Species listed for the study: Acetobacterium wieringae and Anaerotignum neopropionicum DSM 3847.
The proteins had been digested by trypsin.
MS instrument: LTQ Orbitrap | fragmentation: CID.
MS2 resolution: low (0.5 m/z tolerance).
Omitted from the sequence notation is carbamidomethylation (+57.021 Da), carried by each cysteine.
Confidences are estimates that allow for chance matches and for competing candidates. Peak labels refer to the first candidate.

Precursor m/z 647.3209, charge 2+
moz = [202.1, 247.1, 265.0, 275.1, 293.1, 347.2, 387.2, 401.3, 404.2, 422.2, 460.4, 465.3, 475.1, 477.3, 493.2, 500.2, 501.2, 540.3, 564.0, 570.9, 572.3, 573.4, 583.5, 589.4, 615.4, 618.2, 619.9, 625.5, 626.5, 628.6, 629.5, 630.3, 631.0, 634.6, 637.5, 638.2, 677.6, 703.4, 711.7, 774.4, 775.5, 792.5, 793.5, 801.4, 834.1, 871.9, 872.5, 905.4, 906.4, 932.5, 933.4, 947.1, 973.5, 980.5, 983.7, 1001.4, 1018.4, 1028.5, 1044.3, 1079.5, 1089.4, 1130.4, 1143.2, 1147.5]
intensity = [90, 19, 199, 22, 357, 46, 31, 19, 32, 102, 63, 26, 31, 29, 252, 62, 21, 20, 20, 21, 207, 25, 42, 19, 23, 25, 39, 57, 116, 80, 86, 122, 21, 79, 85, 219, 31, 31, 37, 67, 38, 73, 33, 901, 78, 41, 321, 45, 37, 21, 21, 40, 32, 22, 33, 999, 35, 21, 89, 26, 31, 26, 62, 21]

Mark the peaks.
347.2: y3+; 801.4: y7+; 872.5: y8+; 1001.4: y9+; 293.1: b2+; 422.2: b3+; 493.2: b4+; 1018.4: b9+; 1147.5: b10+; 275.1: b2-H2O+; 404.2: b3-H2O+; 475.1: b4-H2O+; 572.3: b5-H2O+; 265.0: a2+; 465.3: a4+; 638.2: precursor-H2O++

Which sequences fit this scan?
1. YEEAPMIIAEK - 99%

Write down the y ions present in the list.
y3, y7, y8 and y9.

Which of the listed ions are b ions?
b2, b3, b4, b9 and b10.

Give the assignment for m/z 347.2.
m/z: 347.2 | Ion: y3+ | Description: the last 3 residues (AEK), charge 1+